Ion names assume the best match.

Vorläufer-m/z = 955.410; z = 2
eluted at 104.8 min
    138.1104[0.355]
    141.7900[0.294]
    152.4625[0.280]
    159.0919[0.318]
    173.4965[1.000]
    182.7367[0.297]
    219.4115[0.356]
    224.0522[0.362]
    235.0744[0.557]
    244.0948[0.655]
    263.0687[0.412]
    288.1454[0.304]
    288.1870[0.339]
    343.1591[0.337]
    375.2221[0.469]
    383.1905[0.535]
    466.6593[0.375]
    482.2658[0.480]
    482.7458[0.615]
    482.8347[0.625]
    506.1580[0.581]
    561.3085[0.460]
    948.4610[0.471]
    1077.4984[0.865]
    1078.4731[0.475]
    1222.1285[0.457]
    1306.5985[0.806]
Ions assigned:
mz,ion
159.09,imm. W
235.07,a2
263.07,b2
375.22,y3
506.16,b4
561.31,y4
948.46,y8
1077.50,y9
Candidate: TC(cm)NEVDLENSADWEVK
Chance of being right: 90%
Other possibilities: none
Modifications: carboxymethylation on C2
Theoretical neutral mass: 1908.8047 Da
Share of listed intensity explained: 32%
Cleavages seen: 6 of 15
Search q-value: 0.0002
Protein match: Rho GTPase-activating protein 10 (ARHGAP10, A1A4S6)
Position in protein: 438-453
Residues the ladder does not order: T1-C2, N3-E4, V5-L7, N9-D12, E14-K16

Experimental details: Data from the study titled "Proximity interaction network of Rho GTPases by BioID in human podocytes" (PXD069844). The sample was obtained from Homo sapiens. Sample details: material: immortalized podocytes, streptavidin pulldown; treatment: BioID bait Rac1; genotype: nucleotide-free mutant. Proteins were subjected to digestion with trypsin. Instrument used: Orbitrap Fusion.